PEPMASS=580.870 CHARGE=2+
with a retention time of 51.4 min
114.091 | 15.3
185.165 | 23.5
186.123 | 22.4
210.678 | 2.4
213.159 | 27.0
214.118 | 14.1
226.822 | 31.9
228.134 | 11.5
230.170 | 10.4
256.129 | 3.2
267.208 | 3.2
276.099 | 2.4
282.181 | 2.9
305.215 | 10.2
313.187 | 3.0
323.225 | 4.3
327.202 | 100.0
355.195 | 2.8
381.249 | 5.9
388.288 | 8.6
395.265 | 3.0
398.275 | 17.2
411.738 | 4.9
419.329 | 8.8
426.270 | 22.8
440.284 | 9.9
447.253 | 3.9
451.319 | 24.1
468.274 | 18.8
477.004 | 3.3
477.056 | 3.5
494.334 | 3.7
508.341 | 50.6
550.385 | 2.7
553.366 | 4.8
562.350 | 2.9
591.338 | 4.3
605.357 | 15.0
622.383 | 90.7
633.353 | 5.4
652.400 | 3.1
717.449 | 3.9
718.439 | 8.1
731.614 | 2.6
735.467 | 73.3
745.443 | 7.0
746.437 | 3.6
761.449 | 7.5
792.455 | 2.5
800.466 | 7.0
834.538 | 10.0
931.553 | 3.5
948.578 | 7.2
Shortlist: {"VINVINGK(tmtpro)": "99%"}
Modified residues: a TMTpro tag on K8
Chemical formula: C46[13C]7H94N12[15N]2O14
Calculated mass: 1159.7249 Da
Matched intensity: 73%
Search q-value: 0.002
Residues the ladder does not order: V1-I2
Peak identities:
185.165  a2
186.123  internal NV-CO
213.159  b2
214.118  internal NV
228.134  internal IN
305.215  whole tag
327.202  b3
398.275  a4
426.270  b4
440.284  internal INVI
451.319  y1
508.341  y2
605.357  y3-NH3
622.383  y3
718.439  y4-NH3
735.467  y4
834.538  y5
931.553  y6-NH3
948.578  y6

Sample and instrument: Digestion of the proteins employed trypsin. The measurements were made on Orbitrap Fusion Lumos.